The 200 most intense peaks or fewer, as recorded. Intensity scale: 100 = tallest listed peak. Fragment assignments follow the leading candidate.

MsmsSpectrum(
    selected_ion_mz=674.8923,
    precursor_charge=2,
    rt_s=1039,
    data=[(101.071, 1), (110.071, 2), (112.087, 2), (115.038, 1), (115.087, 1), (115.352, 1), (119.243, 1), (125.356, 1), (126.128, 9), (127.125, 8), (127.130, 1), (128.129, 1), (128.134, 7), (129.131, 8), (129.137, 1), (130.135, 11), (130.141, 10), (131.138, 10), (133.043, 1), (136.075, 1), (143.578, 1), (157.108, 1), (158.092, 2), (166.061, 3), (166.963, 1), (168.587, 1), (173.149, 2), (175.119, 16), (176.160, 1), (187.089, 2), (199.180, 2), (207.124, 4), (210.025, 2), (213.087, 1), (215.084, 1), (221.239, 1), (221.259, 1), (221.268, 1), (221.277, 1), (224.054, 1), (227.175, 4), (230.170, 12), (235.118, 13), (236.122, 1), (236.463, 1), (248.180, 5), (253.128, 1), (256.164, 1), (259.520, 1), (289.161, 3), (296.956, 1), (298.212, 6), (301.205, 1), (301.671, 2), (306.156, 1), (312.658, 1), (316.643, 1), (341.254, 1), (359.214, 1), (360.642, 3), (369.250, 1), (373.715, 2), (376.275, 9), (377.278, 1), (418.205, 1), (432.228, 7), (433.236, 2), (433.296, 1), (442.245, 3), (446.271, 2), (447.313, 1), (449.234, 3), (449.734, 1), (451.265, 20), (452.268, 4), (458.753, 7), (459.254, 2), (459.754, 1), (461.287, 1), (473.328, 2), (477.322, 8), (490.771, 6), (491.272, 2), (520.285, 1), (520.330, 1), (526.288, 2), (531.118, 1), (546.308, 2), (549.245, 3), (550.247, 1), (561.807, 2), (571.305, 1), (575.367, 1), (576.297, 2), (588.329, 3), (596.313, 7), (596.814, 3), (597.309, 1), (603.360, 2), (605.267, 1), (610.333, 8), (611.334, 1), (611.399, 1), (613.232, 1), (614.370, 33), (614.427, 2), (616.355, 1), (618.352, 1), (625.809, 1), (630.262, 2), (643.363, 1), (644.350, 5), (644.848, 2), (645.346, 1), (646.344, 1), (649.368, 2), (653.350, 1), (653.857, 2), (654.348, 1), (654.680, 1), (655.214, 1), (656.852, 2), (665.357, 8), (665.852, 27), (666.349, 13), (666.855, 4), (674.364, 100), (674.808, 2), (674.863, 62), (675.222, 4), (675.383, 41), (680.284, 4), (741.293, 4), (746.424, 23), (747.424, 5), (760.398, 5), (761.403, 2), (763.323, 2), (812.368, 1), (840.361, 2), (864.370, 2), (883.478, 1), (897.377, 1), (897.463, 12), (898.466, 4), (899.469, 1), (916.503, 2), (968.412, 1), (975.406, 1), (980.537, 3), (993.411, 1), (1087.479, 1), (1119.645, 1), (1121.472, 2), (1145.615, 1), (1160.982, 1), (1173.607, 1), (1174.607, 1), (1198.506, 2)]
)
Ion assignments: 746.424 y5, 230.170 tag ion, 130.135 tag reporter, 131.138 tag reporter, 130.141 tag reporter, 126.128 tag reporter, 376.275 y1, 127.125 tag reporter, 129.131 tag reporter, 128.134 tag reporter, 298.212 b3, 490.771 y7++, 747.424 y5 isotope, 227.175 b2, 980.537 y7, 442.245 y6++, 491.272 y7++ isotope, 561.807 y9++, 110.071 imm H, 603.360 b6, 433.236 y6-H2O++, 199.180 a2, 649.368 y4, 373.715 y5++, 526.288 y8++, 127.130 tag reporter, 575.367 a6, 883.478 y6, 369.250 b4, 129.137 tag reporter, 377.278 y1 isotope, 341.254 a4, 618.352 y10++, 128.129 tag reporter
Proposed sequence: LLAAPHPGTDK[+229.1629] (secure, 98%)
Mods: a TMT 6/10/11-plex tag on K11
Elemental formula: C58[13C]4H102N15[15N]O17
Theoretical neutral mass: 1347.7713 Da
Matched intensity: 23%
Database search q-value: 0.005

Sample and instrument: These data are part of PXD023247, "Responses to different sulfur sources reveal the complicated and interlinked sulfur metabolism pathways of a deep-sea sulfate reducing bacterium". The sample analysed here came from Oceanidesulfovibrio marinus. Experimental condition: run type: fraction series; strain: CS1; material: cells. Digest: trypsin. Run on Q Exactive Plus, fragmented with HCD.